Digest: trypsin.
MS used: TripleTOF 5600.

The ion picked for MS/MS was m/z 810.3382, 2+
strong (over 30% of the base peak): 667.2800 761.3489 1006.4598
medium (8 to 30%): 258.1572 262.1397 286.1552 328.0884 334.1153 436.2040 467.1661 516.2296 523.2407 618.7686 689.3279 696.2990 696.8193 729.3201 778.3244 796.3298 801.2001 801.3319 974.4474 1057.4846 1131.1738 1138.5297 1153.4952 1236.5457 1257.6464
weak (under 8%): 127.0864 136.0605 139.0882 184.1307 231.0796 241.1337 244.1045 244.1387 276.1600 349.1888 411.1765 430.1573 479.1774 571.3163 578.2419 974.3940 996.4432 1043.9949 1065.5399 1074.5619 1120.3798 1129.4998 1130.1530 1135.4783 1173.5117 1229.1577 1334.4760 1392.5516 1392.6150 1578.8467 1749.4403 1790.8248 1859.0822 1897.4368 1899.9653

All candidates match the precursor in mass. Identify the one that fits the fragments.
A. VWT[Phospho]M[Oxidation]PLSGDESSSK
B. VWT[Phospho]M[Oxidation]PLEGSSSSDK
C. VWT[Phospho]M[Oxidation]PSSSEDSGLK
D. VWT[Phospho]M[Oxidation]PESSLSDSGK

VWT[Phospho]M[Oxidation]PLEGSSSSDK, choice B.

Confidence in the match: 99%
Matched peaks: 262.1397 y2 | 436.2040 y4 | 523.2407 y5 | 667.2800 y7 | 796.3298 y8 | 1006.4598 y10 | 1153.4952 y11 | 1334.4760 y12 | 286.1552 b2 | 467.1661 b3 | 778.3244 y8-H2O | 1135.4783 y11-H2O | 1236.5457 y12-H3PO4 | 618.7686 y12-H3PO4 2+ | 516.2296 b4-H3PO4 | 1173.5117 b11-H3PO4 | 258.1572 a2 | 761.3489 p-H3PO4 2+ | 801.3319 p-H2O 2+